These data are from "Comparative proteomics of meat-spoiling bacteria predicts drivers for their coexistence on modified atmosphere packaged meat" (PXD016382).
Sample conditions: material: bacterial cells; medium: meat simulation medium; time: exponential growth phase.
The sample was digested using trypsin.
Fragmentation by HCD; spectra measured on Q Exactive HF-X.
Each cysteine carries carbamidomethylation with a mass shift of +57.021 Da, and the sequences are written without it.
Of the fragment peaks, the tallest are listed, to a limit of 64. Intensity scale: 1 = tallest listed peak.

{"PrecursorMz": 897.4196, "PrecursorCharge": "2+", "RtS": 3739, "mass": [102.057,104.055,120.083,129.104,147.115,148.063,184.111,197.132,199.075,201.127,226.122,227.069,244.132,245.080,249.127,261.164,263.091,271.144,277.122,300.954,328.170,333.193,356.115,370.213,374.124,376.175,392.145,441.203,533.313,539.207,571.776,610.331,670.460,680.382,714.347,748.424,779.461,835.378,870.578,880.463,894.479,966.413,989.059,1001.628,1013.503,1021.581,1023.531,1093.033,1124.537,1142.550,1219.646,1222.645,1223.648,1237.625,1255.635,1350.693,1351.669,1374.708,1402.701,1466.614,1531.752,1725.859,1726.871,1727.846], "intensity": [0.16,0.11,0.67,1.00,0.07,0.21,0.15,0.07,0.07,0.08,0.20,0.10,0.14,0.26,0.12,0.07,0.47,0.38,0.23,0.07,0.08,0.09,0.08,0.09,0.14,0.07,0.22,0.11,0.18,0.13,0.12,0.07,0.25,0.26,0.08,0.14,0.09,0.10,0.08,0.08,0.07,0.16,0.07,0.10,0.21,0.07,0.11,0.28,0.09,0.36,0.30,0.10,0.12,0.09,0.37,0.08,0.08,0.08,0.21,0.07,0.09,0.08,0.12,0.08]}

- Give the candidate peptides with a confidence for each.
    EAEIDRLADELFEDE | secure, 99%

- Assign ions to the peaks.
  - 148.063: y(1)+
- 263.091: y(2)+
- 539.207: y(4)+
- 714.347: b(6)+
- 1013.503: b(9)+
- 1142.550: b(10)+
- 571.776: b(10)++
- 1255.635: b(11)+
- 1402.701: b(12)+
- 1531.752: b(13)+
- 245.080: y(2)-H2O+
- 374.124: y(3)-H2O+
- 880.463: b(8)-H2O+
- 1124.537: b(10)-H2O+
- 1237.625: b(11)-H2O+
- 102.057: a(1)+
- 1374.708: a(12)+
- 120.083: imm F

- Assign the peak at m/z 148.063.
  At m/z 148.063: y(1)+, corresponding to the last residue (E), charge 1+.

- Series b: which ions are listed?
  b6, b9, b10, b11, b12 and b13.

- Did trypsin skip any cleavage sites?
  Total missed: 1 (after R6).